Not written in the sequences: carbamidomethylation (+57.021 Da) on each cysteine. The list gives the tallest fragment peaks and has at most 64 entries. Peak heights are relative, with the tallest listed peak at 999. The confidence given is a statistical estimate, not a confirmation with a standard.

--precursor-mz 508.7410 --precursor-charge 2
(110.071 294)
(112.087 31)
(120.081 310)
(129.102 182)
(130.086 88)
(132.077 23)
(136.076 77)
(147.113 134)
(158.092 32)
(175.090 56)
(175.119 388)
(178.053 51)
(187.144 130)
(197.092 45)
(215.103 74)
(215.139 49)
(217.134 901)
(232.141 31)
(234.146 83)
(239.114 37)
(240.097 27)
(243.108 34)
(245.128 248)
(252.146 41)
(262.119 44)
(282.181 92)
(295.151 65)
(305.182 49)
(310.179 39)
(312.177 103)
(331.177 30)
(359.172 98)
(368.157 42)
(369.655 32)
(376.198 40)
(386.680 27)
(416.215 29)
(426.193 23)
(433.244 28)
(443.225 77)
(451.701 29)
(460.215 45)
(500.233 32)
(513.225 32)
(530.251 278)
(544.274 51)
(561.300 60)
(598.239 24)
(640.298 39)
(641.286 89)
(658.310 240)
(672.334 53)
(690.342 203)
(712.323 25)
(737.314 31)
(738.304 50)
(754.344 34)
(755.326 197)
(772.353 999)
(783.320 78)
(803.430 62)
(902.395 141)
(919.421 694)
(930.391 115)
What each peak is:
y(1)	175.119
y(2)	312.177
y(4)	530.251
y(5)	658.310
y(6)	772.353
y(6)^2+	386.680
y(7)	919.421
y(7)^2+	460.215
b(2)	245.128
b(3)	359.172
y(1)-NH3	158.092
y(2)-NH3	295.151
y(3)-NH3	426.193
y(4)-NH3	513.225
y(5)-H2O	640.298
y(5)-NH3	641.286
y(6)-H2O	754.344
y(6)-NH3	755.326
y(7)-NH3	902.395
y(7)-NH3^2+	451.701
a(2)	217.134
a(3)	331.177
p-NH3^2+	500.233
internal NQ	243.108
internal FN	262.119
imm. H	110.071
imm. R-NH3	112.087
imm. F	120.081
Putative peptide: PFNQSMHR, 99%
Mods: none; Molecular formula: C43H65N15O12S; Mass error: +1.6 ppm; Explained intensity: 70%; Bond coverage: 6 of 7; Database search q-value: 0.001; Protein's organism: Bombyx mori; Order not shown by the fragments: S5-M6

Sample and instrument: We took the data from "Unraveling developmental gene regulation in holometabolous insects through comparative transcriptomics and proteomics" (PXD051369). The sample derives from Bombyx mori. Conditions of this sample: material: whole animal; time: egg, freshly laid (white); stage: egg. Protease: trypsin. The peptide ions were fragmented by HCD; the mass spectrometer was Orbitrap Exploris 480.